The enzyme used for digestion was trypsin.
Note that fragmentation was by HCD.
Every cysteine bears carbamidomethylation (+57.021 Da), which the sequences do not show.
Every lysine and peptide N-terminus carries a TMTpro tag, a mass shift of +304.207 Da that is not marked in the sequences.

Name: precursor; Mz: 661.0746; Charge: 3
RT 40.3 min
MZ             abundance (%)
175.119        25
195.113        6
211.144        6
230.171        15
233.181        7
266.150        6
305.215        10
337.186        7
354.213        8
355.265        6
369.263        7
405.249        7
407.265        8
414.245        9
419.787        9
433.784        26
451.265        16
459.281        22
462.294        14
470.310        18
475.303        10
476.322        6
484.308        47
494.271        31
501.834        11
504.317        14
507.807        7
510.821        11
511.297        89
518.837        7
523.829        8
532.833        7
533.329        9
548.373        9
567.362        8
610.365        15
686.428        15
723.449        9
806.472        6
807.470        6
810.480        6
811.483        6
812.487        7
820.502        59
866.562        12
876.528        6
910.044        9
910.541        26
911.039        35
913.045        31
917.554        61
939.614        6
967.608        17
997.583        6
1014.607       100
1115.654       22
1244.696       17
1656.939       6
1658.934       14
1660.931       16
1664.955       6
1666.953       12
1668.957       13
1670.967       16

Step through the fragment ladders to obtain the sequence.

From precursor m/z 661.0746 and charge 3+, the neutral mass comes to 1980.202 Da.

y ions, from the C-terminus, starting at water plus a proton (19.018):
y1 175.119: +156.101 = R
y ion 414.245: +239.126 = an unassigned stretch
y ion 511.297: +97.052 = P
y ion 610.365: +99.068 = V
y ion 723.449: +113.084 = L/I
y ion 820.502: +97.053 = P
y ion 917.554: +97.052 = P
y ion 1014.607: +97.053 = P
y ion 1115.654: +101.047 = T
y ion 1244.696: +129.042 = E
Remaining mass between the last y ion and MH+: 736.51 = K(+304.21) with the terminal +304.21

b series read N-terminus first; origin at a proton (1.007):
b2 866.562: +865.555 = a mass that would fit E + K(+304.21), after taking off the terminal +304.21
b3 967.608: +101.046 = T

What the steps support is KETPPPLVP[239.126]R; they leave the rest open. L is written for L/I.

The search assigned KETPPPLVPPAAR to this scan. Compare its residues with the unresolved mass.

Gap 239.126 -> PAA (239.127)
Peptide mass: 1980.202 Da (calculated).

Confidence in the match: firm, 99%
Matched peaks: 175.119 = y1; 414.245 = y4; 511.297 = y5; 610.365 = y6; 723.449 = y7; 820.502 = y8; 917.554 = y9; 459.281 = y9 2+; 1014.607 = y10; 507.807 = y10 2+; 1115.654 = y11; 1244.696 = y12; 369.263 = b1 2+; 866.562 = b2; 433.784 = b2 2+; 967.608 = b3; 484.308 = b3 2+; 532.833 = b4 2+; 686.428 = b7 2+; 494.271 = y5-NH3; 997.583 = y10-NH3; 475.303 = b3-H2O 2+; 523.829 = b4-H2O 2+; 939.614 = a3; 195.113 = PP internal; 211.144 = PL internal; 266.150 = PPA internal; 337.186 = PPAA internal; 405.249 = PPPL internal; 407.265 = PPLV internal; 504.317 = PPPLV internal; 305.215 = intact tag